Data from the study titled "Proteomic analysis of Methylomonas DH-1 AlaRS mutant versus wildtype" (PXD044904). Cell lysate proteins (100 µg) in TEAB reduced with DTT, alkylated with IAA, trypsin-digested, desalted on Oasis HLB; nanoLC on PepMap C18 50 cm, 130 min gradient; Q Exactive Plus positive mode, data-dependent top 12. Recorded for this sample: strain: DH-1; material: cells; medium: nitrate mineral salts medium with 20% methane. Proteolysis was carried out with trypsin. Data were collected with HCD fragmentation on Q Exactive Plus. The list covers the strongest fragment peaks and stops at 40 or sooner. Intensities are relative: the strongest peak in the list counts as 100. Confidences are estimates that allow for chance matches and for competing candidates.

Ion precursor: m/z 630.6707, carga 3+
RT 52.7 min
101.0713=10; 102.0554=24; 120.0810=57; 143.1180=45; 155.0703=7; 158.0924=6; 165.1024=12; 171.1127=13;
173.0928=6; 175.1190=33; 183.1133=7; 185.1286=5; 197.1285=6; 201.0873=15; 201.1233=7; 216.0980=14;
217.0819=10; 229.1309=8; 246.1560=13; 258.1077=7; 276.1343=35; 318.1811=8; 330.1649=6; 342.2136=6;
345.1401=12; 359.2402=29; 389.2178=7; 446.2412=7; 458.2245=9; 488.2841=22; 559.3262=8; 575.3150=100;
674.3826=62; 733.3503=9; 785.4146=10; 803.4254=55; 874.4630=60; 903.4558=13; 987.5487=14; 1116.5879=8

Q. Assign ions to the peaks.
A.
- y1, 175.1190
- y2, 246.1560
- y3, 359.2402
- y4, 488.2841
- y5, 575.3150
- y6, 674.3826
- y7, 803.4254
- y8, 874.4630
- y9, 987.5487
- y10, 1116.5879
- b2, 171.1127
- b3, 318.1811
- b4, 446.2412
- b5, 559.3262
- b8, 903.4558
- y1-NH3, 158.0924
- y2-NH3, 229.1309
- y3-NH3, 342.2136
- y7-H2O, 785.4146
- a2, 143.1180
- internal AE-CO, 173.0928
- internal LS-H2O, 183.1133
- internal LA, 185.1286
- internal AE, 201.0873
- internal LS, 201.1233
- internal SQ, 216.0980
- internal SE, 217.0819
- internal QE, 258.1077
- internal FQ, 276.1343
- internal SEL, 330.1649
- internal SQE, 345.1401
- internal IFQ, 389.2178
- internal LSQE, 458.2245
- imm Q, 101.0713
- imm E, 102.0554
- imm F, 120.0810

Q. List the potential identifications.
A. GIFQLSQELAEVSELAR, probability 99%